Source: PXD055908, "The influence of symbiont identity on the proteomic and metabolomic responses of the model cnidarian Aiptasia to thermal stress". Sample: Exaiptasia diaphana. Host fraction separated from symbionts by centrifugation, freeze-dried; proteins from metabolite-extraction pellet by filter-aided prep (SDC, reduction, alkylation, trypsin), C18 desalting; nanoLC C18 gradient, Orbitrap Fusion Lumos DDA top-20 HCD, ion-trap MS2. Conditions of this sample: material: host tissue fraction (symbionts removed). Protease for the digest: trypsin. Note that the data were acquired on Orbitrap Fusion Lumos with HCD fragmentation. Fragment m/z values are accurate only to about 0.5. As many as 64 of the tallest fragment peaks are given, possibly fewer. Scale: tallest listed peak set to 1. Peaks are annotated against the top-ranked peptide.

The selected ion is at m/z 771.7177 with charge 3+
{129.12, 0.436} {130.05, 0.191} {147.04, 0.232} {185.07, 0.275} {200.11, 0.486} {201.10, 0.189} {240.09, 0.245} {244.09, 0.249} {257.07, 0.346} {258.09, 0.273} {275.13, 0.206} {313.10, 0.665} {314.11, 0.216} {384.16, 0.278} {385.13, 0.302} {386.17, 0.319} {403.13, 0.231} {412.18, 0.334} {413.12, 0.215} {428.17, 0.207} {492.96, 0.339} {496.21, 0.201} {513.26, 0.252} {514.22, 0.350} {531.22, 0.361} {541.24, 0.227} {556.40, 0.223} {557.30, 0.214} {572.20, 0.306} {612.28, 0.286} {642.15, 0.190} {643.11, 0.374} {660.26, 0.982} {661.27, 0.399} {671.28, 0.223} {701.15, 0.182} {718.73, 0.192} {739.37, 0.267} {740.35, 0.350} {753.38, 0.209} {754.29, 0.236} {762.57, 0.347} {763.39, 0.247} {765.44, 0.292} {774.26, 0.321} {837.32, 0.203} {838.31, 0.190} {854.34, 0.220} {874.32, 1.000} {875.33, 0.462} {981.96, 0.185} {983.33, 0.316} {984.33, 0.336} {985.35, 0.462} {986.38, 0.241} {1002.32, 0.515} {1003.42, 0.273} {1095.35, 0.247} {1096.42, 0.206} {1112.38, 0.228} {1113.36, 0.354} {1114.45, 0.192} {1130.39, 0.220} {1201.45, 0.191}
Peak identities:
y1 147.04
y2 275.13
y3 403.13
y4 531.22
y5 660.26
y7 874.32
y8 1002.32
y9 1130.39
y10 1201.45
b2 185.07
b3 313.10
b4 412.18
b5 541.24
b6 612.28
b7 740.35
b8 854.34
b9 983.33
b10 1112.38
y2-H2O 257.07
y3-H2O 385.13
y3-NH3 386.17
b8-NH3 837.32
a4 384.16
a5 or y4-H2O 513.26
y5 isotope 661.27
y7 isotope 875.33
y8 isotope 1003.42
Candidate sequences:
* IAQVEAQNEEAQQTIEQQQK [firm, 99%]
Modifications: none | Monoisotopic mass: 2312.1244 Da | Precursor error: +3.0 ppm | Bonds covered: 17 of 19 | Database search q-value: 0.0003 | Residues the ladder does not order: I1-A2, T14-I15